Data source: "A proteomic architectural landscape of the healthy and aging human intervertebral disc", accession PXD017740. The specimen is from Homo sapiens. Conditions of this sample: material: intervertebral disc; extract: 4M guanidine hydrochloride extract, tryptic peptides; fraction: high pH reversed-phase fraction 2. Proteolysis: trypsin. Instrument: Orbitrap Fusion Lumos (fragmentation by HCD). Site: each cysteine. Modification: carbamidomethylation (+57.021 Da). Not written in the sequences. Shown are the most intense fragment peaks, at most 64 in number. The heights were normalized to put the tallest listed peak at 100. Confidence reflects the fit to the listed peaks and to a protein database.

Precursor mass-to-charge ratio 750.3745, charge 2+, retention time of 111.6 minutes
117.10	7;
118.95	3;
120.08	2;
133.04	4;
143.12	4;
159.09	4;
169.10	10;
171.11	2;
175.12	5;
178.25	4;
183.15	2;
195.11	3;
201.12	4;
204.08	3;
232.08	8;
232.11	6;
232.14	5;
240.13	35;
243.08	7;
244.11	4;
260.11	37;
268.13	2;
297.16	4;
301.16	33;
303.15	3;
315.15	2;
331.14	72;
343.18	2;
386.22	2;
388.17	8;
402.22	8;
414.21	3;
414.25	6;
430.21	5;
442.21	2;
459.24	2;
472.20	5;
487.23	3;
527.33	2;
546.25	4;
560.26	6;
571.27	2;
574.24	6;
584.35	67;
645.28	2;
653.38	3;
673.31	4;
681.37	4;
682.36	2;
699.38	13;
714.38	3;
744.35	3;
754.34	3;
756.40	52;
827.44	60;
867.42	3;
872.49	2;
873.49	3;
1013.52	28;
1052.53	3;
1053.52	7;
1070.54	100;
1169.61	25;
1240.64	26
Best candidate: no peptide assigned